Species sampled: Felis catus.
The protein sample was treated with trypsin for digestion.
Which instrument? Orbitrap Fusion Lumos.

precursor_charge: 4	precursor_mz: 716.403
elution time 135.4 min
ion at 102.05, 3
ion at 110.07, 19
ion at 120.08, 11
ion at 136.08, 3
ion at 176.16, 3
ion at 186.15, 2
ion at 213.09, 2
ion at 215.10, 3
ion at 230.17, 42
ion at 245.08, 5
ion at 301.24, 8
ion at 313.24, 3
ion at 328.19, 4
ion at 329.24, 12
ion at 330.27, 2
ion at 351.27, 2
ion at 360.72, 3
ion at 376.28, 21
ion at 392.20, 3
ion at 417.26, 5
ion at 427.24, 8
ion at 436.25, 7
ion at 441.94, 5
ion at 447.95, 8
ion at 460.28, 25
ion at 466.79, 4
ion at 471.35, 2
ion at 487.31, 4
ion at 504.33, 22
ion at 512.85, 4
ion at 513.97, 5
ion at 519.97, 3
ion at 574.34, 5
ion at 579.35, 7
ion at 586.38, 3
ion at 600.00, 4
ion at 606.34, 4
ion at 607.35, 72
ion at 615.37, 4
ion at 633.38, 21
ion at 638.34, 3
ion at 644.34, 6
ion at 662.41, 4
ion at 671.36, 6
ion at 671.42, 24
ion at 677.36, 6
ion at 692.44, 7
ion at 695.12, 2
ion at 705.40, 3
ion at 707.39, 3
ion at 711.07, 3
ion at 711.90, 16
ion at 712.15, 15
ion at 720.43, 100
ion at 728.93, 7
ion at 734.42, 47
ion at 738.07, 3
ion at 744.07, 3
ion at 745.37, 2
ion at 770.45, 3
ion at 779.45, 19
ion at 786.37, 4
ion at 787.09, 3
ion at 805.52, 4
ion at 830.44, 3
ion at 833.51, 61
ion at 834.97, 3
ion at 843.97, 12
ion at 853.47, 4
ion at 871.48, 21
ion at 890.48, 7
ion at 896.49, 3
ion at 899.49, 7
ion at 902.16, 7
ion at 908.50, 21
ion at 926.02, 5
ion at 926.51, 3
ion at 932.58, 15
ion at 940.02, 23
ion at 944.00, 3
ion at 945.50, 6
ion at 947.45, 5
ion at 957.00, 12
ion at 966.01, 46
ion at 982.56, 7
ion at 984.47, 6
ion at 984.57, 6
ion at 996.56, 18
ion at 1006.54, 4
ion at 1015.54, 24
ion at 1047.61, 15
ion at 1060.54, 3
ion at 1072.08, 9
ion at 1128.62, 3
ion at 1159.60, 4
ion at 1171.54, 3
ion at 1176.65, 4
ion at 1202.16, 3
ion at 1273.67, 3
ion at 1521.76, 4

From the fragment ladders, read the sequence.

Precursor neutral mass is 2861.583 Da (m/z 716.403, charge state 4+).

y ladder from the C-terminus, baseline water + proton = 19.018:
y1 376.28: +357.26 = K(+229.16)
y2 504.33: +128.05 = Q
y3 633.38: +129.05 = E
y4 734.42: +101.04 = T
y5 871.48: +137.06 = H
y6 984.57: +113.09 = L/I
What is left from the last y ion to MH+: 1878.02 = an open gap

b-ion ladder, read starting at the N-terminus, from a single proton (1.007):
b1 329.24: +328.23 = V with the terminal +229.16
b2 460.28: +131.04 = M
b3 607.35: +147.07 = F
b4 720.43: +113.08 = L/I
b5 833.51: +113.08 = L/I
b6 932.58: +99.07 = V
b7 1047.61: +115.03 = D
b8 1176.65: +129.04 = E
b 1521.76: +345.11 = an open gap

Between the cleavages of b 1521.76 and y 984.57, by the precursor mass: 357.27 = K(+229.16)

From these steps alone: [TMT6plex]-VMFLLVDE[345.11 Da]K[TMT6plex]LHTEQK[TMT6plex]. Each L may be isoleucine.

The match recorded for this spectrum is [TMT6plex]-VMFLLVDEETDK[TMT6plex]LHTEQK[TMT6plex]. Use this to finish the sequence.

ETD weighs 345.117, for the gap of 345.11.
Total: 2861.582 Da calculated, 2861.583 Da from the precursor.

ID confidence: 0.99
Peak assignments: 376.28 [y1], 504.33 [y2], 633.38 [y3], 734.42 [y4], 871.48 [y5], 436.25 [y5 2+], 984.57 [y6], 671.42 [y7 2+], 447.95 [y7 3+], 728.93 [y8 2+], 779.45 [y9 2+], 519.97 [y9 3+], 843.97 [y10 2+], 908.50 [y11 2+], 966.01 [y12 2+], 644.34 [y12 3+], 1015.54 [y13 2+], 677.36 [y13 3+], 1072.08 [y14 2+], 1128.62 [y15 2+], 1202.16 [y16 2+], 329.24 [b1], 460.28 [b2], 607.35 [b3], 720.43 [b4], 833.51 [b5], 932.58 [b6], 1047.61 [b7], 1176.65 [b8], 1521.76 [b11], 940.02 [b12 2+], 996.56 [b13 2+], 744.07 [b15 3+], 787.09 [b16 3+], 487.31 [y2-NH3], 615.37 [y3-H2O], 853.47 [y5-H2O], 427.24 [y5-H2O 2+], 662.41 [y7-H2O 2+], 770.45 [y9-H2O 2+], 834.97 [y10-H2O 2+], 899.49 [y11-H2O 2+], 957.00 [y12-H2O 2+], 1006.54 [y13-H2O 2+], 301.24 [a1], 579.35 [a3], 692.44 [a4], 805.52 [a5], 711.90 [precursor-H2O 4+], 712.15 [precursor-NH3 4+], 215.10 [VD internal], 245.08 [DE internal], 328.19 [LVD internal], 392.20 [MFL internal], 471.35 [K[TMT6plex]L internal], 574.34 [TDK[TMT6plex] internal], 102.05 [imm(E)], 110.07 [imm(H)], 120.08 [imm(F)], 230.17 [whole tag]